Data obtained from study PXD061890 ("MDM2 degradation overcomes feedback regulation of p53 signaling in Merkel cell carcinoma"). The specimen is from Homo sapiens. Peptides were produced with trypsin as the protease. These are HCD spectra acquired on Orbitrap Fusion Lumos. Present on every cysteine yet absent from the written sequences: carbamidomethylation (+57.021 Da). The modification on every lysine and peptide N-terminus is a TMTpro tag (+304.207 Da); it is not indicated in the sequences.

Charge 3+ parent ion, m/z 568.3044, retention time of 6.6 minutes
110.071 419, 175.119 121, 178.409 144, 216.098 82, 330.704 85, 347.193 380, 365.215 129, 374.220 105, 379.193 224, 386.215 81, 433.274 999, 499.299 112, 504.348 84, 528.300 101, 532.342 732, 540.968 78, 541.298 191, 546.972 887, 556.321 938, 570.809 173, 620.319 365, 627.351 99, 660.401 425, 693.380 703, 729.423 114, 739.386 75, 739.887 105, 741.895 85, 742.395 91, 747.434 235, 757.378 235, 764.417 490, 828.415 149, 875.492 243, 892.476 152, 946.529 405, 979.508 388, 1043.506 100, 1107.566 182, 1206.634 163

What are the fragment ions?
175.12 -> y1 | 620.32 -> y5 | 757.38 -> y6 | 379.19 -> y6(2+) | 828.42 -> y7 | 1043.51 -> y9 | 433.27 -> b1 | 532.34 -> b2 | 660.40 -> b3 | 747.43 -> b4 | 875.49 -> b5 | 946.53 -> b6 | 570.81 -> b8(2+) | 627.35 -> b9(2+) | 386.22 -> y3-CH4SO | 499.30 -> y4-CH4SO | 556.32 -> y5-CH4SO | 693.38 -> y6-CH4SO | 347.19 -> y6-CH4SO(2+) | 764.42 -> y7-CH4SO | 892.48 -> y8-CH4SO | 979.51 -> y9-CH4SO | 1107.57 -> y10-CH4SO | 1206.63 -> y11-CH4SO | 729.42 -> b4-H2O | 504.35 -> a2 | 546.97 -> parent-CH4SO(3+) | 216.10 -> int. QS | 110.07 -> immonium H

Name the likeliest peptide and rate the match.
1) QVQSQAHGLQM[Oxidation]R (very high, 99%)

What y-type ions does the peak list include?
y1, y5, y6, y7 and y9.

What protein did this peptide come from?
Structural maintenance of chromosomes protein 1A (SMC1A, Q14683), residues 700 to 711.

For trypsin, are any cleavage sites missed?
No, none.

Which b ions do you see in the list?
b1, b2, b3, b4, b5, b6, b8 and b9.